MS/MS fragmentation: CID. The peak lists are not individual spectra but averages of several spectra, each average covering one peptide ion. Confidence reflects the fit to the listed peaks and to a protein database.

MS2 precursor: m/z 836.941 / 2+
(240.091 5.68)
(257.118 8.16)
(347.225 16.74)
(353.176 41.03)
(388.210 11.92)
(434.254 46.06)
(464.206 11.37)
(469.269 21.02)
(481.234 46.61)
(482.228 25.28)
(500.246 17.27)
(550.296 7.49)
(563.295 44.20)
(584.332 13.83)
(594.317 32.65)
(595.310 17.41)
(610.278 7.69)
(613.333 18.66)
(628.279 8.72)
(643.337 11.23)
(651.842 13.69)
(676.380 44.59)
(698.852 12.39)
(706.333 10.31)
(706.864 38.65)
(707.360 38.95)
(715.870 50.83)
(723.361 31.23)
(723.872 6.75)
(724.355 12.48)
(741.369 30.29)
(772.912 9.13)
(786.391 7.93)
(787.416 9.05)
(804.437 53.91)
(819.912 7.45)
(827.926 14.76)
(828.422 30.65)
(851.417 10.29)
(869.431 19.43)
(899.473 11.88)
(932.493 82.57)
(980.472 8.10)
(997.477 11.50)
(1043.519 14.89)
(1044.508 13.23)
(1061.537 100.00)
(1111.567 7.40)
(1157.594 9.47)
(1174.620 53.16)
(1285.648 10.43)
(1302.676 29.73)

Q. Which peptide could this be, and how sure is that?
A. ELQQLEQQLESSLK (99%)

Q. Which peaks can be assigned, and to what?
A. y9 at 1061.537, y8 at 932.493, y7 at 804.437, y10 at 1174.620, y12^2 at 715.870, b4-H2O at 481.234, y4 at 434.254, y6 at 676.380, y5 at 563.295, b3-H2O at 353.176, y12-NH3^2 at 707.360, y12-H2O^2 at 706.864, b5-H2O at 594.317, b6-H2O at 723.361, precursor-NH3^2 at 828.422, b6 at 741.369, y11 at 1302.676, b7 at 869.431, b5-H2O+i at 595.310, y3 at 347.225, y9-H2O at 1043.519, precursor-H2O^2 at 827.926, y11^2 at 651.842, y9-NH3 at 1044.508, b6-H2O+i at 724.355, b8 at 997.477, y11-NH3 at 1285.648, b7-H2O at 851.417, y10-NH3 at 1157.594, y7-NH3 at 787.416, int QQ at 257.118

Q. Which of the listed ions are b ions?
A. b6, b7 and b8.